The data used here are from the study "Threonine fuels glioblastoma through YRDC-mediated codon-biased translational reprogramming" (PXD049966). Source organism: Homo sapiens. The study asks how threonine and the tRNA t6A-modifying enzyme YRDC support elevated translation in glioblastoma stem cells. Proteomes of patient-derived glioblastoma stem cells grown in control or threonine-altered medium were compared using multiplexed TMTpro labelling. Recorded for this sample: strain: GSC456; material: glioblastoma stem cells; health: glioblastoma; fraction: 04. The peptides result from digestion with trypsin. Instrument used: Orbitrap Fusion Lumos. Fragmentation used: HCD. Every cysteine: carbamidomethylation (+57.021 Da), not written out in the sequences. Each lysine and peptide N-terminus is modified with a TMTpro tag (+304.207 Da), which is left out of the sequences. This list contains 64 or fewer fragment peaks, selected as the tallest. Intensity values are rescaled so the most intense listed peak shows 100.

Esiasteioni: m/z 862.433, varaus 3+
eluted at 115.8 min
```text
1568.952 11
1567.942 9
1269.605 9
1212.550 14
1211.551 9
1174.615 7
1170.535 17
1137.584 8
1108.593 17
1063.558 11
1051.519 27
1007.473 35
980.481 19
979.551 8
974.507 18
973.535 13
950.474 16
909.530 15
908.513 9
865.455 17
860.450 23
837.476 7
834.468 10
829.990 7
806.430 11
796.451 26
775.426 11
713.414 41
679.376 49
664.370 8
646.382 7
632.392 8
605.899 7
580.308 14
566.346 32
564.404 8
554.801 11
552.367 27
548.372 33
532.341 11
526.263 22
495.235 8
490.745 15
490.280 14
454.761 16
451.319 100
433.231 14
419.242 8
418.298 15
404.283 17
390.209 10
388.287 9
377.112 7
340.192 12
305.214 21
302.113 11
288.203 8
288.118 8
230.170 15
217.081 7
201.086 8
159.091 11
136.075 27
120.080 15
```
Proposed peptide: VASEDSGLSTCTVGLWIDAGSR - 90%
Chemical formula: C103[13C]7H178N28[15N]2O39S
Calculated mass: 2584.2764 Da
Cleavages seen: 6 of 21
Taxon: Homo sapiens
Assigned peaks: 305.214 intact tag | 974.507 y9+ | 404.283 b1+ | 950.474 b7+ | 159.091 Imm-W | 1063.558 b8+ | 390.209 y4+ | 1174.615 y11+